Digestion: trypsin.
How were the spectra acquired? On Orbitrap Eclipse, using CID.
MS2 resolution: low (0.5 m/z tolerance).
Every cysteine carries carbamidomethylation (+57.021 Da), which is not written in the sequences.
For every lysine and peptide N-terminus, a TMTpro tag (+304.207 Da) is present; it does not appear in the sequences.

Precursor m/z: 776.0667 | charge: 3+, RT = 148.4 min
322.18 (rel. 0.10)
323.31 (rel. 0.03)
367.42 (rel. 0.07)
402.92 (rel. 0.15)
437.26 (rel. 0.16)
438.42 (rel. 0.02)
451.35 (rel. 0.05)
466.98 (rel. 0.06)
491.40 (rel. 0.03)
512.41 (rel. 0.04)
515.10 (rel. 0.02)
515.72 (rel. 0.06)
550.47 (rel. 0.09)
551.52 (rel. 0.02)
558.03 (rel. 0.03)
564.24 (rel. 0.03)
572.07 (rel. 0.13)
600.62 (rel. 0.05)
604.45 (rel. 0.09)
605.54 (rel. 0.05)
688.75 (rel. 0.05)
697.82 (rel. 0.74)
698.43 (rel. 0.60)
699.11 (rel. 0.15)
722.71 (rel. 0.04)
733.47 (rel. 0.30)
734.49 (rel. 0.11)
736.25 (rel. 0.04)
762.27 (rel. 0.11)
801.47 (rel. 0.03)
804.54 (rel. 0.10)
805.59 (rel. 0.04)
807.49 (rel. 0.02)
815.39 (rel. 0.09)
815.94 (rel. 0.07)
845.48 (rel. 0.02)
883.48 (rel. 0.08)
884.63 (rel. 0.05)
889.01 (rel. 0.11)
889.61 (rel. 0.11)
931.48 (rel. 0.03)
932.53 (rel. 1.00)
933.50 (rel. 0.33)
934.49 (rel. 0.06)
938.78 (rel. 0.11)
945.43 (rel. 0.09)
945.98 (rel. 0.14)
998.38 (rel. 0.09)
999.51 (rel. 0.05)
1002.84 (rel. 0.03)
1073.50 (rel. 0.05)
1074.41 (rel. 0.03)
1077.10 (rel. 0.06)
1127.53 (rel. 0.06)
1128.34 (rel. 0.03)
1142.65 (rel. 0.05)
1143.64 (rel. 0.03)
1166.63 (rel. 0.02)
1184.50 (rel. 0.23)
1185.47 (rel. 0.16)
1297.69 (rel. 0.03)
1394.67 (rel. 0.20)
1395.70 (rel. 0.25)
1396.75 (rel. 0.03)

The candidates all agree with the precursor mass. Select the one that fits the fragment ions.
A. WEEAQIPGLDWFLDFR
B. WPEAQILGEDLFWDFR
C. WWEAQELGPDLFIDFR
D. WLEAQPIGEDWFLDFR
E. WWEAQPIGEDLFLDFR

D - WLEAQPIGEDWFLDFR. Compare the matched b and y ions: 7 for A, 11 for B, 5 for C, 18 for D and 5 for E.

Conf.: 99%
Annotation: 322.18 (y2), 402.92 (b4^2), 437.26 (y3), 438.42 (y3 isotope), 491.40 (b1), 550.47 (y4), 551.52 (y4 isotope), 564.24 (y8^2), 572.07 (b7^2), 600.62 (b8^2), 604.45 (b2), 605.54 (b2 isotope), 697.82 (y11^2), 733.47 (b3), 734.49 (b3 isotope), 762.27 (y12^2), 804.54 (b4), 805.59 (b4 isotope), 815.39 (b11^2), 883.48 (y6), 884.63 (y6 isotope), 889.01 (b12^2), 932.53 (b5), 933.50 (b5 isotope), 945.98 (b13^2), 998.38 (y7), 999.51 (y7 isotope), 1127.53 (y8), 1128.34 (y8 isotope), 1142.65 (b7), 1143.64 (b7 isotope), 1184.50 (y9), 1185.47 (y9 isotope), 1297.69 (y10), 1394.67 (y11)